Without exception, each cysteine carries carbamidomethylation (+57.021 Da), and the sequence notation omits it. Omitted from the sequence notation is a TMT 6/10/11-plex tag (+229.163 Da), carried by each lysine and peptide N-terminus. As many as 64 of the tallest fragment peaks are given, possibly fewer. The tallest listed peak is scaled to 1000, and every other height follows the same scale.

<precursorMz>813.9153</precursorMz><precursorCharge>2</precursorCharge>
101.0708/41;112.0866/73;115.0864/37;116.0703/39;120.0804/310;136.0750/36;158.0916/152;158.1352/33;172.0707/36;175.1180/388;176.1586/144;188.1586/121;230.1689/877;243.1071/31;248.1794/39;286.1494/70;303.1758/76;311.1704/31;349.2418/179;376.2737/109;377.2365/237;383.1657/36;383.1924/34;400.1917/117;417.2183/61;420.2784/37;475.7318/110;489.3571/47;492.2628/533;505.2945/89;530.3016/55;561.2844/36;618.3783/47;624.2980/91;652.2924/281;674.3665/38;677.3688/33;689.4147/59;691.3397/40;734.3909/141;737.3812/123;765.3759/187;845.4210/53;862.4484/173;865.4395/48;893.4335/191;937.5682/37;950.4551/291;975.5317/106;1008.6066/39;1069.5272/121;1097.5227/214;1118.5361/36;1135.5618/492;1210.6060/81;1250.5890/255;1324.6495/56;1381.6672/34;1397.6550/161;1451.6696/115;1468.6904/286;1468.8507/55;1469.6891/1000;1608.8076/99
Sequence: FDCIQGFLNGAR [0.99]
Mods: only the fixed ones | Calculated monoisotopic mass: 1625.8187 Da | Error: -1.6 ppm | Backbone bonds with an ion: 11 of 11 | Protein's organism: Nematostella vectensis | Order not shown by the fragments: none
Assignments: 175.1180 = y1; 303.1758 = y3; 417.2183 = y4; 530.3016 = y5; 677.3688 = y6; 734.3909 = y7; 862.4484 = y8; 975.5317 = y9; 1135.5618 = y10; 1250.5890 = y11; 377.2365 = b1; 492.2628 = b2; 652.2924 = b3; 765.3759 = b4; 893.4335 = b5; 950.4551 = b6; 1097.5227 = b7; 1210.6060 = b8; 1324.6495 = b9; 1381.6672 = b10; 158.0916 = y1-NH3; 286.1494 = y3-NH3; 400.1917 = y4-NH3; 845.4210 = y8-NH3; 1118.5361 = y10-NH3; 349.2418 = a1; 624.2980 = a3; 737.3812 = a4; 865.4395 = a5; 1069.5272 = a7; 172.0707 = internal NG; 243.1071 = internal NGA; 101.0708 = immonium Q; 112.0866 = immonium R-NH3; 120.0804 = immonium F; 230.1689 = tag ion

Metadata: Taxonomy: Nematostella vectensis. Sample conditions: material: decellularized mesoglea (extracellular matrix). Digestion protease: trypsin. These spectra were measured on Q Exactive.